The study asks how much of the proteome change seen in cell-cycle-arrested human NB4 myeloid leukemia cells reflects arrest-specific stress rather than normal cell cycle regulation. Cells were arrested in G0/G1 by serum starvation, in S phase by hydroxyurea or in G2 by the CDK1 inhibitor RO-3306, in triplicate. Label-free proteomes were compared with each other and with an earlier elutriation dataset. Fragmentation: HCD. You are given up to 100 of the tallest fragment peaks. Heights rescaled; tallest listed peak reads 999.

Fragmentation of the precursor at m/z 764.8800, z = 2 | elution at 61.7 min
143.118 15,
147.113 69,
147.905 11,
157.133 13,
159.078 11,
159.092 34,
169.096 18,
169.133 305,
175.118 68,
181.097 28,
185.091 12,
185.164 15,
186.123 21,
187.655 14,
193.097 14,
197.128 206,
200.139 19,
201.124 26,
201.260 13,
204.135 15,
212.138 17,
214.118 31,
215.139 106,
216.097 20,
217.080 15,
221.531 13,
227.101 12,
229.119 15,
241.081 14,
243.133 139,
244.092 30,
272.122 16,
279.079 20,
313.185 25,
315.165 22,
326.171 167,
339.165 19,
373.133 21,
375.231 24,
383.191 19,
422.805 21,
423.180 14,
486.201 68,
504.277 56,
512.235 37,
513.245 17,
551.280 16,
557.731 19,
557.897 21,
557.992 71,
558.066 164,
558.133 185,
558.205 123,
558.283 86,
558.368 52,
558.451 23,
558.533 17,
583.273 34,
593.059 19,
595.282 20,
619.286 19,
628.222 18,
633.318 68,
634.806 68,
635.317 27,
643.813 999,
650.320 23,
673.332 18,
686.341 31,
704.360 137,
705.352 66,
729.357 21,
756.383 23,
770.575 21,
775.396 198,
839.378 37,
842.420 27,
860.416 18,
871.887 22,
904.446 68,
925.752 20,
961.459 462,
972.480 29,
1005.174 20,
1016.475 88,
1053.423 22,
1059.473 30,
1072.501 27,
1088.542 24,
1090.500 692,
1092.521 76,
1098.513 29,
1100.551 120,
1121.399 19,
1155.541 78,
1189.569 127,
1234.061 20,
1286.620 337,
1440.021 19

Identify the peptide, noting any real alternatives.
LEPVEGEAAEELSR
How sure: very strong, 99%
Runners-up: none

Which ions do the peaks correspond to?
ion	m/z
y12²⁺	643.813
y10	1090.500
y9	961.459
y12	1286.620
int. PV-CO	169.133
int. PV	197.128
y7	775.396
int. EPV	326.171
b2	243.133
y6	704.360
y11	1189.569
a2	215.139
y12-H2O²⁺	634.806
y8	904.446
y5	633.318
y1	175.118
y4	504.277
int. PVEGE	512.235
int. PVEGEA	583.273
y6-H2O	686.341
y10-H2O	1072.501
int. LS	201.124
y3	375.231
y11²⁺	595.282
int. PVEG	383.191
int. EAA	272.122
int. VE	229.119
int. EP	227.101

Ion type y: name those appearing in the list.
y1, y3, y4, y5, y6, y7, y8, y9, y10, y11 and y12.

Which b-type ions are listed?
b2.

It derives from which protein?
DNA-directed RNA polymerases I and III subunit RPAC1 (POLR1C, O15160), residues 242 to 255.

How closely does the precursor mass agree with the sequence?
With a calculated m/z of 764.8781, the error comes to +2.5 ppm.